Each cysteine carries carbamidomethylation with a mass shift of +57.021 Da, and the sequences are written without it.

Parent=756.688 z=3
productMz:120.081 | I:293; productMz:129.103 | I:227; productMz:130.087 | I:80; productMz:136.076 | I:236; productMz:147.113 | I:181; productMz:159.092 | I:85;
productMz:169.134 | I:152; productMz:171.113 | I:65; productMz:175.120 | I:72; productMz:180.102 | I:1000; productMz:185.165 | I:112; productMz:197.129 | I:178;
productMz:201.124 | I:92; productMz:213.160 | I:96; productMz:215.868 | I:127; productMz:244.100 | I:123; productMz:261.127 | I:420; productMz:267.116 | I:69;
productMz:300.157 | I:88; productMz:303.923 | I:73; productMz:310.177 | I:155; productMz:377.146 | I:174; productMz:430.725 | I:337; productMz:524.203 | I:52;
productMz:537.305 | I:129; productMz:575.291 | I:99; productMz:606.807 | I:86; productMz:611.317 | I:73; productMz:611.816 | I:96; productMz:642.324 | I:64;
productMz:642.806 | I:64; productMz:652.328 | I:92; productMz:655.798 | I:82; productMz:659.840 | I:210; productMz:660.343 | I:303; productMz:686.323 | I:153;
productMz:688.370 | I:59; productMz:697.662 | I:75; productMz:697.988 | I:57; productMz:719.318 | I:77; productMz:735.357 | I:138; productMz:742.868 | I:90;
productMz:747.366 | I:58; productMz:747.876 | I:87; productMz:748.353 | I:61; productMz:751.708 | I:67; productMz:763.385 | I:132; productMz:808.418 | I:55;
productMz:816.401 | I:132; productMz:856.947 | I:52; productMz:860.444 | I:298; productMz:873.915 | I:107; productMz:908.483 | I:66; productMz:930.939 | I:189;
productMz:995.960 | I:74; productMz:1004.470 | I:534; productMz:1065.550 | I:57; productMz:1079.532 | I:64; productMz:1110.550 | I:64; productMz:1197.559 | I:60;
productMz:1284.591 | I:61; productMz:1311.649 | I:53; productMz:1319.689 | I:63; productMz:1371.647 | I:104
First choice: LM(+15.99)FNDFLSSSSDKQN(+0.98)NLYK
Assignment confidence: probable
Also possible: none in contention
Mods: oxidation on M2 and deamidation on N15 | Explained intensity: 45% | Bond coverage: 14 of 18 | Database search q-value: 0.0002 | Protein: Hydroxymethylglutaryl-CoA synthase, mitochondrial (Hmgcs2, P54869) | Position in protein: 315-333 | Precursor neutral mass: 2267.042 Da
Matched peaks: 147.113 -> y1; 310.177 -> y2; 537.305 -> y4; 652.328 -> y5; 908.483 -> y7; 1110.550 -> y9; 1197.559 -> y10; 1284.591 -> y11; 642.806 -> y11 2+; 1371.647 -> y12; 686.323 -> y12 2+; 742.868 -> y13 2+; 816.401 -> y14 2+; 873.915 -> y15 2+; 930.939 -> y16 2+; 1004.470 -> y17 2+; 261.127 -> b2; 129.103 -> y1-H2O; 130.087 -> y1-NH3; 995.960 -> y17-NH3 2+; 197.129 -> b2-CH4SO; 735.357 -> p-CH4SO 3+; 377.146 -> internal-FND; 120.081 -> immonium F; 136.076 -> immonium Y

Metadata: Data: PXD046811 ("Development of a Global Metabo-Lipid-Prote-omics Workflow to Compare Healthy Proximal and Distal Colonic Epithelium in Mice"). Biological source: Mus musculus. Experimental condition: genotype: wild type; health: healthy. The proteins underwent trypsin digestion. The mass spectrometer used was Q Exactive HF-X, with HCD as the fragmentation method.